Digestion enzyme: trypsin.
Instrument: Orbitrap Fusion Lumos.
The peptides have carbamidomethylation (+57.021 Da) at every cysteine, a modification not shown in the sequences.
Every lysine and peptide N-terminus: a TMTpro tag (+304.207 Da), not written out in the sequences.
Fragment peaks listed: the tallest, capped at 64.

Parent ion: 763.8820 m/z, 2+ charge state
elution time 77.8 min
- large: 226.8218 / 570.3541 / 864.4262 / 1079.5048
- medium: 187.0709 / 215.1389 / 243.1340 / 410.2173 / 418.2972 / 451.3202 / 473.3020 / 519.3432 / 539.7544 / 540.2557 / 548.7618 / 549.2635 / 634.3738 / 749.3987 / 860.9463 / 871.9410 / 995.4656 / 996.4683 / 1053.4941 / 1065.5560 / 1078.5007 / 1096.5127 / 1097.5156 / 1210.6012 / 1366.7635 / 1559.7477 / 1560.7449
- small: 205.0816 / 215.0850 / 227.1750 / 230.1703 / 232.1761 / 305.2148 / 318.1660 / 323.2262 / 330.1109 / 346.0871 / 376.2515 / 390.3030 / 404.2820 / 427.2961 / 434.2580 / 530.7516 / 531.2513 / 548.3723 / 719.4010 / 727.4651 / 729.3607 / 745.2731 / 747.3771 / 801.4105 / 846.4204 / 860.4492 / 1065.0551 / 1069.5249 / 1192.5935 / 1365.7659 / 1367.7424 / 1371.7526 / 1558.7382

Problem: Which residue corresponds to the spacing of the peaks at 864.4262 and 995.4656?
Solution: The step is 131.0394; methionine (M) has residue mass 131.0405 and matches it.

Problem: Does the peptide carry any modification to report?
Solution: No, nothing to report.

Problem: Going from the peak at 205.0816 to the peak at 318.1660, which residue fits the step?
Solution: Spacing 113.0844 -> leucine or isoleucine (L/I), residue mass 113.0841.

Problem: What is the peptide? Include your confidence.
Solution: LTDDDMTIIEG - high, 99%

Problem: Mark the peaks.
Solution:
  187.07 y2-H2O
  205.08 y2
  305.21 tag ion
  318.17 y3
  346.09 internal DDD
  390.30 a1
  418.30 b1
  519.34 b2
  634.37 b3
  749.40 b4
  846.42 b5-H2O
  864.43 b5
  995.47 b6
  996.47 b6 M+1
  1078.50 b7-H2O
  1096.51 b7

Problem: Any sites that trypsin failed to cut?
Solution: The peptide contains none.

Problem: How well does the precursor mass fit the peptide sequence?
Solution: The computed m/z is 763.8826; the error is therefore -0.8 ppm.

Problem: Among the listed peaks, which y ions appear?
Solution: y2 and y3.